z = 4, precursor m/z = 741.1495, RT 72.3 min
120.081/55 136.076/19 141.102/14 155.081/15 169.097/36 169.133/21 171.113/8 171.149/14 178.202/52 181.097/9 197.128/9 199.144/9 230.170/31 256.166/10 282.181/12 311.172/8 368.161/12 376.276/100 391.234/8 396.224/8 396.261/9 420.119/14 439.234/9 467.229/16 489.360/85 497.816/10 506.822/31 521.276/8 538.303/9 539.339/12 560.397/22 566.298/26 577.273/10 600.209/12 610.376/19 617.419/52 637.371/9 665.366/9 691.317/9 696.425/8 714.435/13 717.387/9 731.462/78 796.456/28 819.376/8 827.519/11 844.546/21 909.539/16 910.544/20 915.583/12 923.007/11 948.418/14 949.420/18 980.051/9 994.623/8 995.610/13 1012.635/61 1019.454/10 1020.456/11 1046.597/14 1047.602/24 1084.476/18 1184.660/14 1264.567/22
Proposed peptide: VVGYFVSGC[+57.0215]DPTIMGIGPVPAINGALK[+229.1629] (0.99)
PTMs: carbamidomethylation on C9 and a TMT 6/10/11-plex tag on K27; Error: -0.6 ppm; Intensity explained: 69%; Cleavages seen: 13 of 26; From protein: 3-ketoacyl-CoA thiolase, mitochondrial (Acaa2, Q8BWT1); Residues: 279-305; Measured neutral mass: 2960.569 Da; Residues whose order the peaks leave open: Y4-F5, S7-D10, P11-V19
Fragment ions:
m/z 120.08: F immonium
m/z 136.08: Y immonium
m/z 141.10: int. PA-CO
m/z 155.08: int. GP
m/z 169.10: int. PA
m/z 169.13: int. PV-CO
m/z 171.11: int. GI
m/z 171.15: a2
m/z 197.13: int. PV
m/z 199.14: b2
m/z 230.17: whole tag
m/z 256.17: b3
m/z 282.18: int. PAI
m/z 368.16: int. GYF
m/z 376.28: y1
m/z 396.22: int. PAIN
m/z 420.12: int. SGC[+57.0215]D
m/z 467.23: int. VGYF
m/z 489.36: y2
m/z 506.82: y8++
m/z 538.30: a5
m/z 560.40: y3
m/z 566.30: b5
m/z 617.42: y4
m/z 637.37: a6
m/z 665.37: b6
m/z 714.44: y5-NH3
m/z 731.46: y5
m/z 827.52: y6-NH3
m/z 844.55: y6
m/z 915.58: y7
m/z 995.61: y8-NH3
m/z 1012.64: y8
m/z 1084.48: b10
m/z 1264.57: b12-H2O

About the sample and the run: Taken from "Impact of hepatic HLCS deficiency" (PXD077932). In terms of species, the sample is from Mus musculus. Recorded for this sample: run type: fraction series; material: liver; genotype: Hlcs floxed; time: 24 h fasted; tmt mix: eGFP-injected control and iCre-injected Hlcs liver knockout; fraction: 11. The proteins underwent trypsin digestion. MS2 spectra: HCD, acquired on Orbitrap Fusion Lumos.